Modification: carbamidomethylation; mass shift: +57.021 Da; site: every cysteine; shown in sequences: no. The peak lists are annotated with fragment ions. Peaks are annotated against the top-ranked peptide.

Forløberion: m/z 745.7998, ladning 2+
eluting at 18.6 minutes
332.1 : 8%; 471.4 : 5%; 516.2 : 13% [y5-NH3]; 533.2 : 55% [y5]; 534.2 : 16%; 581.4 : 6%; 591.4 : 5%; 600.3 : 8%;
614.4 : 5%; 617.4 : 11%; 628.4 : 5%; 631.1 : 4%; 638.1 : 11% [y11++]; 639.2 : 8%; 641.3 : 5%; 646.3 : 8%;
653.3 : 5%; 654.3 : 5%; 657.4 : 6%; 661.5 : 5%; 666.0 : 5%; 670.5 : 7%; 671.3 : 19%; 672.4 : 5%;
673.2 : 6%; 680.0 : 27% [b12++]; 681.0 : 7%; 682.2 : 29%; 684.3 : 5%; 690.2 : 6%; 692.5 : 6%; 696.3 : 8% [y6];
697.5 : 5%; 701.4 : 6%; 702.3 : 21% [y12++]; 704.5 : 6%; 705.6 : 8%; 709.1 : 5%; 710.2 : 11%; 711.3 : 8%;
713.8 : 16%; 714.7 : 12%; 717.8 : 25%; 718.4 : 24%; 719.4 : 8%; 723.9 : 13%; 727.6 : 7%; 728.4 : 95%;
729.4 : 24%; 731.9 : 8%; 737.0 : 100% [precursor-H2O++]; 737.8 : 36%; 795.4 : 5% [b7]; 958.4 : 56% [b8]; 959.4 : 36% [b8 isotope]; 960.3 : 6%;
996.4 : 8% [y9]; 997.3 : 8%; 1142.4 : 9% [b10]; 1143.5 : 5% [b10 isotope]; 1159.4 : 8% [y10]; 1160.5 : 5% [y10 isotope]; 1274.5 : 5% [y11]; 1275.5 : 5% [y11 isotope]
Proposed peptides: {"SEDYGKDYPSSEN": 0.99}
Modified residues: none
Elemental formula: C62H87N15O28
Monoisotopic mass: 1489.5845 Da
Intensity explained: 41%
Bonds covered: 8 of 12
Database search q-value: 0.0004
Order taken from the database: G5-D7, P9-S10, S11-E12

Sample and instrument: Mass spectrometer Orbitrap Fusion ETD, fragmentation CID. The fragment scans are low resolution (about ±0.5 m/z). No biological sample was used; the peptides were synthesised.